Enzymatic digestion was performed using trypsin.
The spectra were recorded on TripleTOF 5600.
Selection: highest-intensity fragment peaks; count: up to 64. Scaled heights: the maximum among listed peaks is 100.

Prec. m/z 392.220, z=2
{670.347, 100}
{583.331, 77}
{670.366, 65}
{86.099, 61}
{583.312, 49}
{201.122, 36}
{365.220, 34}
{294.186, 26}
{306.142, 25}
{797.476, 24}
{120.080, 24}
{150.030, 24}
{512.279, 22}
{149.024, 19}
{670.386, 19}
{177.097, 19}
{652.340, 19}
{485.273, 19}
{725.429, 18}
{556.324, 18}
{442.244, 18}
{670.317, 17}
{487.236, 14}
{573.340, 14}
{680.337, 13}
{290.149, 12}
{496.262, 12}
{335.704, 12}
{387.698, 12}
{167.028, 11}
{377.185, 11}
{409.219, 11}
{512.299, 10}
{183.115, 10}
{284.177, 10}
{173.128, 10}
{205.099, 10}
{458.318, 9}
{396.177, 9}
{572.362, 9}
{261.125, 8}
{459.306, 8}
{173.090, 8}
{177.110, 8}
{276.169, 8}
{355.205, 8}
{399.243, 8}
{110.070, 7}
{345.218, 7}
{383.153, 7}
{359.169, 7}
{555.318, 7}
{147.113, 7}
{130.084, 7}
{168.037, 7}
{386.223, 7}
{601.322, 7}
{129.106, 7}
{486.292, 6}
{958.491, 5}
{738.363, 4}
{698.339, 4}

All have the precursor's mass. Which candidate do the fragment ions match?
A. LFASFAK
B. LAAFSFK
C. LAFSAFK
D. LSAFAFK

D, LSAFAFK. b and y ions matched in the spectrum: 3 for A, 3 for B, 4 for C and 7 for D.

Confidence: 99%
What each peak is: 147.11 = y1+; 294.19 = y2+; 365.22 = y3+; 512.28 = y4+; 583.33 = y5+; 670.35 = y6+; 201.12 = b2+; 130.08 = y1-NH3+; 276.17 = y2-H2O+; 652.34 = y6-H2O+; 183.12 = b2-H2O+; 173.13 = a2+; 290.15 = int. AFA; 377.19 = int. SAFA; 86.10 = Imm-L/I; 120.08 = Imm-F